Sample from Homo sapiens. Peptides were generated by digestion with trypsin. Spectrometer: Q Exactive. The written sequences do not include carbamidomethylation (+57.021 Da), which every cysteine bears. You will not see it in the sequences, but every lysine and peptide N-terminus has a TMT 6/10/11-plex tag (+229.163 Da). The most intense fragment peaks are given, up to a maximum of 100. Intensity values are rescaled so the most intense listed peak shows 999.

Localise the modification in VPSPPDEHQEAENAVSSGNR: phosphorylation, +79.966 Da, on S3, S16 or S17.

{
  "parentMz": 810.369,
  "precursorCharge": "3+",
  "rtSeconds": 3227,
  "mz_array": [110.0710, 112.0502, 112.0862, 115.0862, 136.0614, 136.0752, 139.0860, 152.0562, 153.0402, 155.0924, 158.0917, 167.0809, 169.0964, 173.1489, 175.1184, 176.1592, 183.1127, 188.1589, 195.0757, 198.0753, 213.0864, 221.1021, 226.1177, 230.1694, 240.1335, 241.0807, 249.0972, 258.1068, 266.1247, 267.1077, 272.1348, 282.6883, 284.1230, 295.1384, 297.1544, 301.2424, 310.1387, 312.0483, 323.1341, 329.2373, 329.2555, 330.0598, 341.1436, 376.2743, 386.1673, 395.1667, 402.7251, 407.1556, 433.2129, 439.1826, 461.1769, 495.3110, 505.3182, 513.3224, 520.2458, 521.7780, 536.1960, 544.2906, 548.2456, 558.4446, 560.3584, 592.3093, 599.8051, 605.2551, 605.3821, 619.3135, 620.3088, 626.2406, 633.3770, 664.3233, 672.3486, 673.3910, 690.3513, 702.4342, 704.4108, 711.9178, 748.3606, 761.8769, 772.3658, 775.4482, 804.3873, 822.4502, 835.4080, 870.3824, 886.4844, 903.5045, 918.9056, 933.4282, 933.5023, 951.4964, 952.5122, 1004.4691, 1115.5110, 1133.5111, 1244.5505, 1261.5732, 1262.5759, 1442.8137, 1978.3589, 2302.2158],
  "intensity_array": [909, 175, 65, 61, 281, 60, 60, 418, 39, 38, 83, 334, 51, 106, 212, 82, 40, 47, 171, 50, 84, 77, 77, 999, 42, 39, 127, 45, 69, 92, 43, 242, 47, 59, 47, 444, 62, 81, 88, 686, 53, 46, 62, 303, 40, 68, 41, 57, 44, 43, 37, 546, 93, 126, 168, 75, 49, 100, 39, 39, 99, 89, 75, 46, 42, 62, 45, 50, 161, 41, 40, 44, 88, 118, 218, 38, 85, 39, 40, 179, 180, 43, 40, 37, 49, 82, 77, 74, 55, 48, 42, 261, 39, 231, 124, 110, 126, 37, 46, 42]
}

Evidence: y8 at 804.3873, y10 at 1004.4691 and y11 at 1133.5111. Fits S3. Does not fit S16. S3, not S17, is consistent with y8 at 804.3873, y10 at 1004.4691 and y11 at 1133.5111. The location is S3: VPS(+79.97)PPDEHQEAENAVSSGNR.

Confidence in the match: 0.99
Peaks accounted for:
110.0710: imm(H)
112.0862: imm(R-NH3)
158.0917: y1-NH3
175.1184: y1
230.1694: whole tag
272.1348: y2-NH3
301.2424: a1
310.1387: PPD internal
329.2373: b1
386.1673: AENA internal
395.1667: EHQ internal
433.2129: y4
439.1826: PPDE internal
495.3110: b3-H3PO4
520.2458: y5
599.8051: b9-H3PO4++
619.3135: y6
664.3233: b10-H3PO4++
672.3486: y7-H2O
804.3873: y8
870.3824: b13++
918.9056: y17++
933.4282: y9
1004.4691: y10
1115.5110: y11-H2O
1133.5111: y11
1244.5505: y12-NH3
1261.5732: y12
1262.5759: y12 isotope